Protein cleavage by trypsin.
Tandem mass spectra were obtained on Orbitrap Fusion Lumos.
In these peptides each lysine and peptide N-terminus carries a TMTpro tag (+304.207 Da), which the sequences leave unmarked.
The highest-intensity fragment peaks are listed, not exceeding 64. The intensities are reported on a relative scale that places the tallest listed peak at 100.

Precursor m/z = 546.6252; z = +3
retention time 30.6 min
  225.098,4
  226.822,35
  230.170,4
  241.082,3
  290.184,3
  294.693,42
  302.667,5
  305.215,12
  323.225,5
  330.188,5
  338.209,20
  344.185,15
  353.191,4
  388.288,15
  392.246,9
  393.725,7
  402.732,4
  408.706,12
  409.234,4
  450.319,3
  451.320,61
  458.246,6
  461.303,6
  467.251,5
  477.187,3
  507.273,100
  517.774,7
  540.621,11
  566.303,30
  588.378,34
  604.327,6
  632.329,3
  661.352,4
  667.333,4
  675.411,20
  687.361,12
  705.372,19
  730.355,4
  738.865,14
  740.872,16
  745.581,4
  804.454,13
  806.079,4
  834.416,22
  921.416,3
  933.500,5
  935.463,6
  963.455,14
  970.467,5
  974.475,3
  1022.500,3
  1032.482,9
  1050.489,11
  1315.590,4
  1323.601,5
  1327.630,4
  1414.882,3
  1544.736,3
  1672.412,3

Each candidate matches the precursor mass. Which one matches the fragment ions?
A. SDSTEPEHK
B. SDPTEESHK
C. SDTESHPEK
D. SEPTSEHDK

The answer is B.

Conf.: 99%
What each peak is:
m/z 507.273: b2
m/z 451.320: y1
m/z 294.693: y2²⁺
m/z 588.378: y2
m/z 566.303: y7²⁺
m/z 834.416: b5
m/z 338.209: y3²⁺
m/z 675.411: y3
m/z 705.372: b4
m/z 963.455: b6
m/z 804.454: y4
m/z 687.361: b4-H2O
m/z 305.215: intact tag
m/z 540.621: precursor-H2O³⁺
m/z 1050.489: b7
m/z 392.246: b1
m/z 1032.482: b7-H2O
m/z 517.774: y6²⁺
m/z 393.725: y4-H2O²⁺
m/z 458.246: y5-H2O²⁺
m/z 935.463: a6
m/z 604.327: b3
m/z 933.500: y5
m/z 467.251: y5²⁺
m/z 402.732: y4²⁺
m/z 225.098: internal SH
m/z 1022.500: a7